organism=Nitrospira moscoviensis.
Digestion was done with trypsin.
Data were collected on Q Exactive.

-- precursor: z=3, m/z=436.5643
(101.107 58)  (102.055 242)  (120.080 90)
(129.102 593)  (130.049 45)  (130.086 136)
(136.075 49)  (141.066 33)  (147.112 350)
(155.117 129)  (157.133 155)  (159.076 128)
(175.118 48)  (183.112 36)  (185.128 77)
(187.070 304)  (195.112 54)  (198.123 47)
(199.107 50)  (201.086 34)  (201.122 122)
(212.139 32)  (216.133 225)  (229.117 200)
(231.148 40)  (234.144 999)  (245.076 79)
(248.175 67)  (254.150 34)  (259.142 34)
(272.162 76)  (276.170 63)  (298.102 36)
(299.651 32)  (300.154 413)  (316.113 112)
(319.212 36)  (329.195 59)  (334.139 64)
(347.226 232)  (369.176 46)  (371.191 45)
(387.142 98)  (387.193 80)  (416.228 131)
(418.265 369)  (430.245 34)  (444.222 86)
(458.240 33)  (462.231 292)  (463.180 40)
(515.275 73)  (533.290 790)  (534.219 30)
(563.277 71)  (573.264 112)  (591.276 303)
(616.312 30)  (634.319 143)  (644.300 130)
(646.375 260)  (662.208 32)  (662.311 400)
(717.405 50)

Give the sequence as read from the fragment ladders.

Precursor m/z 436.5643 at 3+ works out to 1306.671 Da neutral mass.

The y ladder begins at 19.018 (water plus a proton) and is read from the C-terminus:
y1 147.112: +128.094 = K
y2 234.144: +87.032 = S
y3 347.226: +113.082 = L/I
y4 418.265: +71.039 = A
y5 533.290: +115.025 = D
y6 646.375: +113.085 = L/I
y7 717.405: +71.030 = A
The last y ion falls 590.27 short of MH+, which corresponds to a gap, left open

b ladder, read from the N-terminal end, beginning with a proton (1.007):
b2 276.170: +275.163 = a gap (could be F + K, in either order)
b 462.231: +186.061 = a gap (could be W, or A + D, or E + G, in either order)
b 591.276: +129.045 = E
b 662.311: +71.035 = A

Reading, N- to C-terminus: <275.163><186.061>EALDALSK (unresolved stretches are given as masses). L is written for L/I.

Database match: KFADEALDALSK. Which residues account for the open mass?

The gap of 275.163 is KF, calculated 275.163.
The gap of 186.061 is AD, calculated 186.064.
The peptide's calculated mass is 1306.677 Da.

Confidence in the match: very strong
Peak labels: 101.107 is a1; 102.055 is imm(E); 120.080 is imm(F); 129.102 is y1-H2O; 130.086 is y1-NH3; 147.112 is y1; 157.133 is internal-AL-CO; 159.076 is internal-AD-CO; 185.128 is internal-AL; 187.070 is internal-AD; 201.086 is internal-EA; 201.122 is y4-NH3^2; 216.133 is y2-H2O; 229.117 is internal-LD; 234.144 is y2; 245.076 is internal-DE; 248.175 is a2; 254.150 is internal-ALS-H2O; 259.142 is b2-NH3; 272.162 is internal-ALS; 276.170 is b2; 298.102 is internal-ADE-H2O; 300.154 is internal-ALD; 316.113 is internal-ADE; 319.212 is a3; 329.195 is b3-H2O; 334.139 is internal-FAD; 347.226 is y3; 371.191 is internal-ALDA; 418.265 is y4; 444.222 is b4-H2O; 462.231 is b4; 463.180 is internal-FADE; 515.275 is y5-H2O; 533.290 is y5; 563.277 is a5; 573.264 is b5-H2O; 591.276 is b5; 634.319 is a6; 644.300 is b6-H2O; 646.375 is y6; 662.311 is b6; 717.405 is y7